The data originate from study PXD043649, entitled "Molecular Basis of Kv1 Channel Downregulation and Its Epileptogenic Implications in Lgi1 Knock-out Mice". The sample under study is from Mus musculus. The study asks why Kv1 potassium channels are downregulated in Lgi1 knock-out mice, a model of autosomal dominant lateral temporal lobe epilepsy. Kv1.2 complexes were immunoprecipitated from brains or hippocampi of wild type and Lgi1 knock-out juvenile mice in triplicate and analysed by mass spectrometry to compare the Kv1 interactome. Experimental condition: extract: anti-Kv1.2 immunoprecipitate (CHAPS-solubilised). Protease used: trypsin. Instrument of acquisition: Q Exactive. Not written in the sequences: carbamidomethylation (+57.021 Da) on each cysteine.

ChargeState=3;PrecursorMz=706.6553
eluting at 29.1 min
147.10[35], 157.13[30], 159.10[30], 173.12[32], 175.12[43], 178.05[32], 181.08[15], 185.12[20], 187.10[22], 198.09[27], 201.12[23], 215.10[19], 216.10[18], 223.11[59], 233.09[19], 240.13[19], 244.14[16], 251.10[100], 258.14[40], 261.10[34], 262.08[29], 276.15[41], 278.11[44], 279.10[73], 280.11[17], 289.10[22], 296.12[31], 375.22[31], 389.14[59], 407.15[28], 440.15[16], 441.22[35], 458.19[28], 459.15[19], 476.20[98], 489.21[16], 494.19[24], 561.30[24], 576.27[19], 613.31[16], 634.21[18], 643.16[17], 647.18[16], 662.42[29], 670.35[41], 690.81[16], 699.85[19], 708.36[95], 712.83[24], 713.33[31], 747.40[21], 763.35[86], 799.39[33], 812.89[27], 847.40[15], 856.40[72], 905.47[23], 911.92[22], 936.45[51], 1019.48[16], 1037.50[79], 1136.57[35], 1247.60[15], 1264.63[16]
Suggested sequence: S(fo)YQSVTCQVTHEGHTVEK (55%); else (fo)-SYQSVTCQVTHEGHTVEK (15%)
The peaks do not settle the modification site.
Precursor neutral mass: 2116.944 Da
Annotated peaks for the first candidate:
251.10  a2
258.14  y2-H2O
262.08  int TC
276.15  y2
279.10  b2
389.14  b3-H2O
407.15  b3
489.21  int VTCQ
494.19  b4
670.35  y6
712.83  y12++
713.33  y12++ isotope
763.35  y13++
799.39  y7
812.89  y14++
847.40  y15-H2O++
856.40  y15++
911.92  y16-NH3++
936.45  y8
1019.48  y9-H2O
1037.50  y9
1136.57  y10
1247.60  y11-NH3
1264.63  y11